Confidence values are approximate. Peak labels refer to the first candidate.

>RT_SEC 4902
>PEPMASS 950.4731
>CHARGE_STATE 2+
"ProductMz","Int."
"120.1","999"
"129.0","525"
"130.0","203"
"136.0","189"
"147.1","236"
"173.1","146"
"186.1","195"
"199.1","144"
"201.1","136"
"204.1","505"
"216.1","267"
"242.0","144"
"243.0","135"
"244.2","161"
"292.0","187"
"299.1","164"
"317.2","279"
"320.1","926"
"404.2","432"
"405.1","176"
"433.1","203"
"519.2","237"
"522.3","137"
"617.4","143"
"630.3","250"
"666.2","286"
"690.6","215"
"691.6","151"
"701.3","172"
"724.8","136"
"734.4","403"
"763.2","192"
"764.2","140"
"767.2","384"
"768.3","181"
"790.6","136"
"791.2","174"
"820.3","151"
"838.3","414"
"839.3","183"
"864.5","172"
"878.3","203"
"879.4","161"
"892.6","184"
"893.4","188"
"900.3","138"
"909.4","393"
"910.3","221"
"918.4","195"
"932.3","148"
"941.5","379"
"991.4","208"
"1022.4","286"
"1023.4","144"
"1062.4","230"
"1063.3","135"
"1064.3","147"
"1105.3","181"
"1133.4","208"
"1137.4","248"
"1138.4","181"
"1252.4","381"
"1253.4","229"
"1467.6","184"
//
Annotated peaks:
- y(1), 147.1
- y(2), 204.1
- y(3), 317.2
- y(4), 404.2
- y(5), 519.2
- y(6), 666.2
- y(7), 767.2
- y(8), 838.3
- y(9), 909.4
- y(10), 1022.4
- y(11), 1137.4
- y(12), 1252.4
- y(14), 1467.6
- y(14)(2+), 734.4
- y(16)(2+), 864.5
- b(2), 173.1
- b(3), 320.1
- b(4), 433.1
- b(7), 763.2
- b(8), 878.3
- b(9), 991.4
- b(10), 1062.4
- b(11), 1133.4
- y(1)-H2O, 129.0
- y(2)-H2O, 186.1
- y(3)-H2O, 299.1
- y(8)-H2O, 820.3
- b(6)-H2O, 630.3
- a(3), 292.0
- parent-H2O(2+), 941.5
- F immonium, 120.1
- y(7) iso1, 768.3
- y(8) iso1, 839.3
- y(9) iso1, 910.3
- y(10) iso1, 1023.4
- b(10) iso1, 1063.3
- y(11) iso1, 1138.4
- y(12) iso1, 1253.4
Assignment: DGFISKDDLAATFDSLGK [0.99]
Calculated mass: 1898.9262 Da; Precursor error: +2.9 ppm; Share of listed intensity explained: 72%; Bond coverage: 15 of 17; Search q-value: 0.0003; From protein: EF-hand domain-containing protein (A0A913WPM8); Residues whose order the peaks leave open: D1-G2, S5-K6

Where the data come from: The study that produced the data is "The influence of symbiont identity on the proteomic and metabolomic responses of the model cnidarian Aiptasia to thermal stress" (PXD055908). Species: Exaiptasia diaphana. Sample details: material: host tissue fraction (symbionts removed). Peptides were produced with trypsin as the protease. Run on Orbitrap Fusion Lumos, fragmented with HCD. MS2 resolution: low (0.5 m/z tolerance).